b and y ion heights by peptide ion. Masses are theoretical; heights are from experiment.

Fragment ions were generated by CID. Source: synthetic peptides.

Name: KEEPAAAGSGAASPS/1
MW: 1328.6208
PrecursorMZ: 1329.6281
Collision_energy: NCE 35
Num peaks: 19
387.187 1 b3
484.240 1 b4
555.277 3 b5
626.314 6 b6
633.284 1 y8
697.352 11 b7
704.321 1 y9
754.373 3 b8
775.358 1 y10
841.405 8 b9
846.395 1 y11
898.427 5 b10
943.448 20 y12
969.464 15 b11
1040.501 37 b12
1072.491 4 y13
1127.533 100 b13
1201.533 2 y14
1224.585 9 b14

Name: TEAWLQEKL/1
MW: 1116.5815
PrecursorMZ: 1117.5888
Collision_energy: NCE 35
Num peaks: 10
488.214 25 b4
517.298 28 y4
601.298 19 b5
630.382 47 y5
729.357 49 b6
816.461 29 y6
858.399 96 b7
887.499 100 y7
986.494 60 b8
1016.541 3 y8

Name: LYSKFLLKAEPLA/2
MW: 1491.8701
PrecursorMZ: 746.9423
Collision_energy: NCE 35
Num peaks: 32
277.155 6 b2
300.192 43 y3
364.187 6 b3
371.229 1 y7²⁺
429.234 5 y4
433.263 1 b7²⁺
492.282 7 b4
497.310 1 b8²⁺
500.271 3 y5
501.305 1 y9²⁺
532.829 1 b9²⁺
565.353 8 y10²⁺
597.350 6 b10²⁺
608.869 38 y11²⁺
628.366 49 y6
639.350 23 b5
645.876 15 b11²⁺
690.400 12 y12²⁺
702.419 39 b12²⁺
741.451 2 y7
752.434 12 b6
854.535 45 y8
865.518 50 b7
993.613 18 b8
1001.603 72 y9
1064.650 19 b9
1129.698 7 y10
1193.693 100 b10
1216.730 14 y11
1290.746 2 b11
1379.793 1 y12
1403.830 1 b12

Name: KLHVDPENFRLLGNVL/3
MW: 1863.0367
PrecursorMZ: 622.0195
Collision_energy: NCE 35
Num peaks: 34
231.170 1 y2
242.186 1 b2
297.174 1 b5²⁺
345.213 1 y3
345.700 1 b6²⁺
379.245 1 b3
402.235 1 y4
410.222 1 b7²⁺
466.290 1 y8²⁺
467.243 1 b8²⁺
478.314 1 b4
515.319 1 y5
523.311 1 y9²⁺
540.777 2 b9²⁺
593.341 6 b5
628.403 1 y6
636.359 3 y11²⁺
675.370 3 b11²⁺
690.393 1 b6
693.872 1 y12²⁺
731.912 18 b12²⁺
743.407 1 y13²⁺
760.423 4 b13²⁺
784.504 1 y7
811.936 1 y14²⁺
817.444 94 b14²⁺
819.436 2 b7
866.978 100 b15²⁺
931.572 1 y8
1045.615 1 y9
1080.547 1 b9
1174.658 1 y10
1236.648 1 b10
1271.711 1 y11

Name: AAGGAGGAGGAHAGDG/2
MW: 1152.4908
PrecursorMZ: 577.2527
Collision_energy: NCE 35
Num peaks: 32
191.066 1 y2
200.103 1 b3
248.088 1 y3
257.124 10 b4
319.125 9 y4
328.162 27 b5
385.165 13 y10²⁺
385.183 13 b6
413.676 1 y11²⁺
442.204 9 b7
453.712 6 b13²⁺
456.184 7 y5
477.705 4 y13²⁺
482.223 13 b14²⁺
506.216 83 y14²⁺
513.242 24 b8
527.221 10 y6
539.737 41 b15²⁺
541.734 17 y15²⁺
584.242 8 y7
627.284 3 b10
641.264 75 y8
698.322 7 b11
712.301 28 y9
769.322 45 y10
826.344 100 y11
835.381 17 b12
897.381 15 y12
906.418 2 b13
954.402 11 y13
963.439 1 b14
1011.424 11 y14

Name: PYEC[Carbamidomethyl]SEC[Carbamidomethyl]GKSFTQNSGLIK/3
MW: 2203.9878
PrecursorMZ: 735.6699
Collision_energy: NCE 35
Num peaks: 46
259.171 1 y5²⁺
260.197 2 y2
261.123 6 b2
316.192 1 y6²⁺
373.281 1 y3
380.222 1 y7²⁺
390.166 6 b3
430.302 2 y4
430.745 2 y8²⁺
504.280 3 y9²⁺
517.334 3 y5
550.197 6 b4
599.729 3 b10²⁺
611.843 1 y11²⁺
631.377 5 y6
637.229 3 b5
640.354 4 y12²⁺
673.263 3 b11²⁺
720.369 14 y13²⁺
723.787 6 b12²⁺
759.436 8 y7
766.271 8 b6
784.891 4 y14²⁺
787.816 1 b13²⁺
828.406 16 y15²⁺
844.838 1 b14²⁺
860.484 17 y8
888.354 1 b15²⁺
908.422 42 y16²⁺
916.864 3 b16²⁺
926.302 4 b7
972.943 100 y17²⁺
973.406 100 b17²⁺
983.323 4 b8
1007.552 9 y9
1029.948 5 b18²⁺
1054.475 40 y18²⁺
1094.584 15 y10
1111.418 6 b9
1198.450 1 b10
1222.679 2 y11
1279.700 1 y12
1345.519 1 b11
1439.731 1 y13
1446.566 1 b12
1655.806 1 y15

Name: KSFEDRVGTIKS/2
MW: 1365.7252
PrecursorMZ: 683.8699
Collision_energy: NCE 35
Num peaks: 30
216.134 1 b2
234.145 3 y2
347.229 1 y3
363.203 1 b3
380.737 1 y7²⁺
382.190 1 b6²⁺
438.251 1 y8²⁺
448.277 1 y4
460.235 1 b8²⁺
492.245 2 b4
502.772 1 y9²⁺
505.298 3 y5
510.759 3 b9²⁺
567.301 13 b10²⁺
576.306 6 y10²⁺
604.366 2 y6
607.272 9 b5
619.822 28 y11²⁺
631.349 100 b11²⁺
760.468 14 y7
763.373 3 b6
862.442 5 b7
875.495 9 y8
919.463 3 b8
1004.537 4 y9
1020.511 3 b9
1133.595 27 b10
1151.605 6 y10
1238.638 9 y11
1261.690 1 b11

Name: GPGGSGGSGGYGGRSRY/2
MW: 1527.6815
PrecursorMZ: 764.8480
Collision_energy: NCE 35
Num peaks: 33
269.124 1 b4
338.182 5 y2
356.156 1 b5
425.214 9 y3
458.225 1 y8²⁺
470.199 2 b7
486.736 2 y9²⁺
530.252 4 y10²⁺
552.745 8 b14²⁺
557.231 2 b8
558.763 2 y11²⁺
581.315 16 y4
587.273 13 y12²⁺
596.260 6 b15²⁺
630.789 9 y13²⁺
638.337 8 y5
659.300 25 y14²⁺
671.274 2 b10
674.311 100 b16²⁺
687.811 33 y15²⁺
695.358 7 y6
736.337 11 y16²⁺
834.338 4 b11
858.422 3 y7
915.443 4 y8
948.381 2 b13
972.465 6 y9
1059.497 7 y10
1104.482 9 b14
1173.540 2 y12
1191.514 3 b15
1260.572 1 y13
1374.615 1 y15

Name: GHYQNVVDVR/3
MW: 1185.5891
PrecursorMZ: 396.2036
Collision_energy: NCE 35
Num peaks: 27
137.597 1 y2²⁺
175.119 1 y1
179.579 1 b3²⁺
195.088 1 b2
195.111 1 y3²⁺
243.608 1 b4²⁺
244.645 10 y4²⁺
274.187 5 y2
294.179 2 y5²⁺
300.630 2 b5²⁺
350.164 93 b6²⁺
351.201 29 y6²⁺
358.151 1 b3
389.214 22 y3
415.230 1 y7²⁺
457.212 3 b8²⁺
486.210 1 b4
488.283 100 y4
496.762 1 y8²⁺
506.746 1 b9²⁺
565.291 1 y9²⁺
587.351 1 y5
600.253 5 b5
699.321 8 b6
701.394 1 y6
798.389 1 b7
913.416 1 b8

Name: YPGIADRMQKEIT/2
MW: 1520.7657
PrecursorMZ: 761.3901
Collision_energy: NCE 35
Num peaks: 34
233.150 1 y2
261.123 1 b2
318.145 3 b3
362.192 1 y3
375.197 1 y6²⁺
387.201 1 b7²⁺
431.229 4 b4
453.247 1 y7²⁺
490.287 4 y4
502.266 2 b5
510.761 1 y8²⁺
516.750 2 b9²⁺
546.279 1 y9²⁺
580.798 16 b10²⁺
602.821 2 y10²⁺
617.293 7 b6
618.346 3 y5
631.332 18 y11²⁺
645.319 63 b11²⁺
679.858 11 y12²⁺
701.861 100 b12²⁺
749.386 1 y6
773.394 3 b7
904.435 4 b8
905.487 11 y7
1020.514 4 y8
1032.493 13 b9
1091.551 13 y9
1160.588 7 b10
1204.635 1 y10
1261.657 4 y11
1289.631 2 b11
1358.710 1 y12
1402.715 1 b12